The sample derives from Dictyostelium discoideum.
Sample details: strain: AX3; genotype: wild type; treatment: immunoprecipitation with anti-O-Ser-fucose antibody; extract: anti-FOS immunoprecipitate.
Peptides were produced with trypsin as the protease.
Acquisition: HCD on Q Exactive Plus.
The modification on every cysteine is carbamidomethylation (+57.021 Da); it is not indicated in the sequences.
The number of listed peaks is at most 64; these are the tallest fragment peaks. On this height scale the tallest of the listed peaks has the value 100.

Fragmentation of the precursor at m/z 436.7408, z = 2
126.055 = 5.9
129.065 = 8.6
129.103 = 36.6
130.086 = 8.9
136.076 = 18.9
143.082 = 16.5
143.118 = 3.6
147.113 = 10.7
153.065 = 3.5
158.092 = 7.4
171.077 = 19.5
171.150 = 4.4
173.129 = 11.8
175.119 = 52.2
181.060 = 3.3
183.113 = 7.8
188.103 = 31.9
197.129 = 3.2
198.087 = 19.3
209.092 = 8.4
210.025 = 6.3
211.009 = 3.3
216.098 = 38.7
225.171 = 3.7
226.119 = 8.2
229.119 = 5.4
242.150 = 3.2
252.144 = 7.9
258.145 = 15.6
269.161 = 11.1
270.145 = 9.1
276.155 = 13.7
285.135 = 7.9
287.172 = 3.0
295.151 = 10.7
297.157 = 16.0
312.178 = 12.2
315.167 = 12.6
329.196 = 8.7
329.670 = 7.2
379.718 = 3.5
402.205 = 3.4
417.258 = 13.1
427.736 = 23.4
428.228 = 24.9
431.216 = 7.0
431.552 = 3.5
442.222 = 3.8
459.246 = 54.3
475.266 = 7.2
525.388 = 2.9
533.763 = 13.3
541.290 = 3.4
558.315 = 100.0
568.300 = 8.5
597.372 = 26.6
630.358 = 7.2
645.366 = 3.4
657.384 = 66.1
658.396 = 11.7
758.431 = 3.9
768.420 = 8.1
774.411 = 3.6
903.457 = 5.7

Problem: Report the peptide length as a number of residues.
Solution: The peptide has 7 residues.

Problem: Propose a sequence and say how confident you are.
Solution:
#1 NTVVFHR (near certain, 99%)

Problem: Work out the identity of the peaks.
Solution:
558.315 → y4
657.384 → y5
459.246 → y3
175.119 → y1
216.098 → b2
188.103 → a2
428.228 → precursor-NH3++
427.736 → precursor-H2O++
198.087 → b2-H2O
297.157 → b3-H2O
315.167 → b3
312.178 → y2
295.151 → y2-NH3
329.196 → y5++
285.135 → internal-FH
158.092 → y1-NH3
758.431 → y6
442.222 → y3-NH3
379.718 → y6++
541.290 → y4-NH3
287.172 → a3

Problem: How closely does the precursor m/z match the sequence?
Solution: Compared with the calculated m/z (436.7405), the error amounts to +0.7 ppm.

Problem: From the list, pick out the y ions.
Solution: y1, y2, y3, y4, y5 and y6.

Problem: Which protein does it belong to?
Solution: Large ribosomal subunit protein eL15 (rpl15-1, Q86K01), residues 197 to 203.

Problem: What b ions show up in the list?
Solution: b2 and b3.